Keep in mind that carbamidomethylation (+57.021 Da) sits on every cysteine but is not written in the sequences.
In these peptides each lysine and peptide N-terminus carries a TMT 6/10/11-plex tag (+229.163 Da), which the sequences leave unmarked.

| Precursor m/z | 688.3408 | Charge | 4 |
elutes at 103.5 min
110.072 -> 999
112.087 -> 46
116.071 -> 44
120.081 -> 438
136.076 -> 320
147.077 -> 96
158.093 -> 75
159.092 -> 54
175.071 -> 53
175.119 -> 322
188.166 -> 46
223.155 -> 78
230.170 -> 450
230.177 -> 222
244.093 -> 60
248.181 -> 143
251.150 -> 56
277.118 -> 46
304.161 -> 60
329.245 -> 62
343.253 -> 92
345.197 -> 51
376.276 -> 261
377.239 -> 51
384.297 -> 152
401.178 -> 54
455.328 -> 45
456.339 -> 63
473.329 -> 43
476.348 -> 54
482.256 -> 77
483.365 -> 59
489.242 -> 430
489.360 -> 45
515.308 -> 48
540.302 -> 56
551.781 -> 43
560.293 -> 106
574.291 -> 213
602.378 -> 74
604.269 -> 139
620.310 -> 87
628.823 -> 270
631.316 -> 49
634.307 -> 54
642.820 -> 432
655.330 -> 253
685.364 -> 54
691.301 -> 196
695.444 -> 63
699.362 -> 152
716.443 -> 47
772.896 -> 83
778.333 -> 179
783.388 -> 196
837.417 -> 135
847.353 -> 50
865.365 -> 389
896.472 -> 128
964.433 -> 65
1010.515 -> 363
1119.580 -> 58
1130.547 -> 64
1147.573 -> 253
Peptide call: FYDQLNHHIFELVSSSDANER (99%)
Modifications: only the fixed ones; Molecular formula: C119[13C]4H181N32[15N]O39; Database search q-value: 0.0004; Protein match: Serine/threonine-protein kinase mTOR (MTOR, P42345); Protein positions: 63-83; Residues the ladder does not order: A18-N19
Peak labels:
110.07,Imm-H
112.09,Imm-R-NH3
120.08,Imm-F
136.08,Imm-Y
147.08,internal SS-CO
158.09,y1-NH3
175.07,internal SS
175.12,y1
223.16,internal HI-CO
230.17,intact tag
244.09,internal DQ
251.15,internal HI
277.12,internal FE
304.16,y2
377.24,b1
401.18,y3-NH3
489.24,y4
540.30,b2
574.29,b7^2
604.27,y5
634.31,b8-NH3^2
642.82,b8^2
655.33,b3
691.30,y6
699.36,b9^2
772.90,b10^2
778.33,y7
783.39,b4
837.42,b11^2
847.35,y8-H2O
865.37,y8
896.47,b5
964.43,y9
1010.52,b6
1119.58,a7
1130.55,b7-NH3
1147.57,b7

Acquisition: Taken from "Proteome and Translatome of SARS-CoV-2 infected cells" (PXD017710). Organism(s): Homo sapiens. Recorded for this sample: run type: fraction series; material: cells; fraction: 5. Proteolysis was carried out with trypsin. Spectra were recorded on Q Exactive HF using HCD fragmentation.